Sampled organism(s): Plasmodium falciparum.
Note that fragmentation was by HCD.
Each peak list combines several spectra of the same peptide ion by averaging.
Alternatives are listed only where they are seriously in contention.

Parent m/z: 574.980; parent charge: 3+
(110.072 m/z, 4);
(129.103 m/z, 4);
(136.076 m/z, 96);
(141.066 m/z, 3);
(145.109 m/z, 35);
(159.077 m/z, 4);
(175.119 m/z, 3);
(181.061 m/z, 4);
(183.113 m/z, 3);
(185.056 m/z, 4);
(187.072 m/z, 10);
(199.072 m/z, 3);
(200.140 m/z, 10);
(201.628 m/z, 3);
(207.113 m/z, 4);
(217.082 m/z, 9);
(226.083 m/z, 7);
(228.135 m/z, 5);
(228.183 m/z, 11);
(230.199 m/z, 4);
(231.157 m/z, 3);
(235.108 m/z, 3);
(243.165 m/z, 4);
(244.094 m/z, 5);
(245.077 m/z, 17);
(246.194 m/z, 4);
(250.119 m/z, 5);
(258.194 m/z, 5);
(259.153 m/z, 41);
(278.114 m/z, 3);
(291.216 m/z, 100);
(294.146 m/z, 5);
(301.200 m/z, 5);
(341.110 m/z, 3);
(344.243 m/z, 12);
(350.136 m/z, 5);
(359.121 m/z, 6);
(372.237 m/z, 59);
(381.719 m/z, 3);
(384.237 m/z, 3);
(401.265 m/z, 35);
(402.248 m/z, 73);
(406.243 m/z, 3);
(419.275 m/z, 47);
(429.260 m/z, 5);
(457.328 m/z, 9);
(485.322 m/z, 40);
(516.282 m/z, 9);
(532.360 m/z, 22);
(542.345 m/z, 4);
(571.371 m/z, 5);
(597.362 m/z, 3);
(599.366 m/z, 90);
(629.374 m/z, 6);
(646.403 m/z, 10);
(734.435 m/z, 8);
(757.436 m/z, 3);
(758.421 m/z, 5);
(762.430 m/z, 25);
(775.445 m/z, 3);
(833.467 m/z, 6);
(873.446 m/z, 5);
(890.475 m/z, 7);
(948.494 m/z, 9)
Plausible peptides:
- [iTRAQ4plex]-NILNYADENIQK[iTRAQ4plex], probability 0.99
Mods: an iTRAQ 4-plex tag on the N-terminus and an iTRAQ 4-plex tag on K12; Formula: C70[13C]6H123N19[15N]2O24
Peak identities: 291.22 -> y1, 419.28 -> y2, 532.36 -> y3, 646.40 -> y4, 775.45 -> y5, 890.48 -> y6, 259.15 -> b1, 372.24 -> b2, 485.32 -> b3, 599.37 -> b4, 762.43 -> b5, 833.47 -> b6, 948.49 -> b7, 401.27 -> y2-18, 402.25 -> y2-17, 201.63 -> y2-17^2, 629.37 -> y4-17, 757.44 -> y5-18, 758.42 -> y5-17, 873.45 -> y6-17, 231.16 -> a1, 344.24 -> a2, 457.33 -> a3, 571.37 -> a4, 734.44 -> a5, 159.08 -> int. AD-28, 187.07 -> int. AD, 200.14 -> int. LN-28, 207.11 -> int. YA-28, 217.08 -> int. DE-28, 226.08 -> int. EN-18, 228.14 -> int. LN, 235.11 -> int. YA, 244.09 -> int. EN, 245.08 -> int. DE, 250.12 -> int. NY-28, 278.11 -> int. NY, 341.11 -> int. DEN-18, 350.14 -> int. YAD, 359.12 -> int. DEN, 136.08 -> Y immonium, 145.11 -> intact tag